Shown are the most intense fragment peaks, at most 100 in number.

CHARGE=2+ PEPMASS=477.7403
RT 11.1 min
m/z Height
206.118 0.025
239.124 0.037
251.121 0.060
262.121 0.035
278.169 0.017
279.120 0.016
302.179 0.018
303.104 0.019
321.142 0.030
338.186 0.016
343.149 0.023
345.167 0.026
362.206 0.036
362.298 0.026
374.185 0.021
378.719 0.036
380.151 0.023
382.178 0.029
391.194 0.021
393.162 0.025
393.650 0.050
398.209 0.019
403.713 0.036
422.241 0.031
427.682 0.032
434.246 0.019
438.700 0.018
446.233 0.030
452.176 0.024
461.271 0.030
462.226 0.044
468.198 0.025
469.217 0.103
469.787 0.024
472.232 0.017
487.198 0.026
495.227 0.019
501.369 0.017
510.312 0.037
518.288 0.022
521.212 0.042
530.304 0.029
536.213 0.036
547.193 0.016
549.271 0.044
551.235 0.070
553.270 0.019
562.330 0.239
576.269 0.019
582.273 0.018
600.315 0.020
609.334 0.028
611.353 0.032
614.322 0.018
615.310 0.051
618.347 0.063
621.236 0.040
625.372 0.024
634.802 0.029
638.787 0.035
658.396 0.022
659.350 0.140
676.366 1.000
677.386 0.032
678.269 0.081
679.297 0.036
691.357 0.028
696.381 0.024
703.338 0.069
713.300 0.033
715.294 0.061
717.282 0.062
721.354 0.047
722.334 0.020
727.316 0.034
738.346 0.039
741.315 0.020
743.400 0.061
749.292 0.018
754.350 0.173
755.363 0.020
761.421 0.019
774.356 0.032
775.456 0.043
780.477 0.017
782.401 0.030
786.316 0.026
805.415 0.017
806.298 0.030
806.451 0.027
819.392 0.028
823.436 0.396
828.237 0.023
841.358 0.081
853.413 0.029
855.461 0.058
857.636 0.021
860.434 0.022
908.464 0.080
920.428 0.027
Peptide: MFNTVTNK (0.98)
PTMs: none
Elemental formula: C41H67N11O13S
Backbone bonds with an ion: 5 of 7
Organism: Phytophthora nicotianae
Residues the ladder does not order: T6-K8
Explained peaks: 362.206 y3; 461.271 y4; 562.330 y5; 676.366 y6; 823.436 y7; 279.120 b2; 393.162 b3; 403.713 y7-NH3 2+; 251.121 a2

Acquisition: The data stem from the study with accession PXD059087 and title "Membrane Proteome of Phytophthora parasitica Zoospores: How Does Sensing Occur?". The sample was obtained from Phytophthora nicotianae. Digestion: trypsin. Measurements were performed with timsTOF Pro as the instrument.